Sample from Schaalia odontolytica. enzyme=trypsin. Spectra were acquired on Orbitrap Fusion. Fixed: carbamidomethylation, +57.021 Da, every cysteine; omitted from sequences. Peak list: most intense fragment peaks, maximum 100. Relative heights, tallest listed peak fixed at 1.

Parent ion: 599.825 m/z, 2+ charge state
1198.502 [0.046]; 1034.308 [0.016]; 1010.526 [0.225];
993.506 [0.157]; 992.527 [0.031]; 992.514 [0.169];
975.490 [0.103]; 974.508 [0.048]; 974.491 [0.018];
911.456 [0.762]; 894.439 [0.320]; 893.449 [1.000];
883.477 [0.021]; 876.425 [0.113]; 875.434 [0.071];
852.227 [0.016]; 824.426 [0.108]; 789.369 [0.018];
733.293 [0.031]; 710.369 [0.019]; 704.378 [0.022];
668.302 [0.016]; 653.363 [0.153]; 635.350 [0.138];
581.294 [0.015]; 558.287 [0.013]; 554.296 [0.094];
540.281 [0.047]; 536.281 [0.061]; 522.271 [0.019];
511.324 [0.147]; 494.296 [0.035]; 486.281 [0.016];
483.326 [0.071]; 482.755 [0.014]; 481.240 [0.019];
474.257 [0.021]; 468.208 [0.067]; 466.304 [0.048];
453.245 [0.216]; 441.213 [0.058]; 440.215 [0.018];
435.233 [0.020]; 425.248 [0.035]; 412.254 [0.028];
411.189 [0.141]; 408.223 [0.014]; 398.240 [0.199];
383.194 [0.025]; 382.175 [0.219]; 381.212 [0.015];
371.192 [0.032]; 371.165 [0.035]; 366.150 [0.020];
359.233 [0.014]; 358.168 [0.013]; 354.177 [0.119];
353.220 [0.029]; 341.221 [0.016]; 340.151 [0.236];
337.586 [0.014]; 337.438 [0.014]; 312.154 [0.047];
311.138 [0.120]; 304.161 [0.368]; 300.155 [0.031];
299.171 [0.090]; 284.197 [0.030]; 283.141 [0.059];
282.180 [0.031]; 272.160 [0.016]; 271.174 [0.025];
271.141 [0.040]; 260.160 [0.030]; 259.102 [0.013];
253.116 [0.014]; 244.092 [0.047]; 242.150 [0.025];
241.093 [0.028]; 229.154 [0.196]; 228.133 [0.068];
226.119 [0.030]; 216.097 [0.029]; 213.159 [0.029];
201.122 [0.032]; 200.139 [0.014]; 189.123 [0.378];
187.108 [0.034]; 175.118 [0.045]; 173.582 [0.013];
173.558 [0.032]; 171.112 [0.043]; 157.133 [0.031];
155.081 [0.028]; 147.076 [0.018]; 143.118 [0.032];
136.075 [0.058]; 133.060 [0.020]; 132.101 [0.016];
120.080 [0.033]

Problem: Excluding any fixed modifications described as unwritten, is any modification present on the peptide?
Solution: The answer is no.

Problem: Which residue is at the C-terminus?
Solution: A, that is, alanine.

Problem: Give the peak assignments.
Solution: [(189.123, "y2"), (155.081, "b2"), (226.119, "b3"), (283.141, "b4"), (354.177, "b5"), (453.245, "b6"), (554.296, "b7"), (653.363, "b8"), (824.426, "b10"), (911.456, "b11"), (1010.526, "b12"), (171.112, "y2-H2O"), (435.233, "b6-H2O"), (536.281, "b7-H2O"), (635.350, "b8-H2O"), (893.449, "b11-H2O"), (894.439, "b11-NH3"), (992.514, "b12-H2O"), (993.506, "b12-NH3"), (425.248, "a6"), (187.108, "int(SV)"), (201.122, "int(VT)"), (228.133, "int(GAV)"), (241.093, "int(GNS-H2O)"), (259.102, "int(GNS)"), (271.141, "int(VGN)"), (272.160, "int(AVT)"), (299.171, "int(AGAV)")]

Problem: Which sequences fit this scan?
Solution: GPAGAVTVGNSVVA
Confidence: 0.99
Could also be: none close

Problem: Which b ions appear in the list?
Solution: b2, b3, b4, b5, b6, b7, b8, b10, b11 and b12.

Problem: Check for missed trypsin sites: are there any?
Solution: No site was missed.

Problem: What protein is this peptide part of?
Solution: Extracellular solute-binding protein (FOC40_02760, A0A857A5Y4), residues 314 to 327; the same sequence is also encoded elsewhere (other genes: 3).

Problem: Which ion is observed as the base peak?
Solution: Peak at m/z 893.449, assigned b11-H2O: the first 11 residues (GPAGAVTVGNS), charge 1+ after loss of water.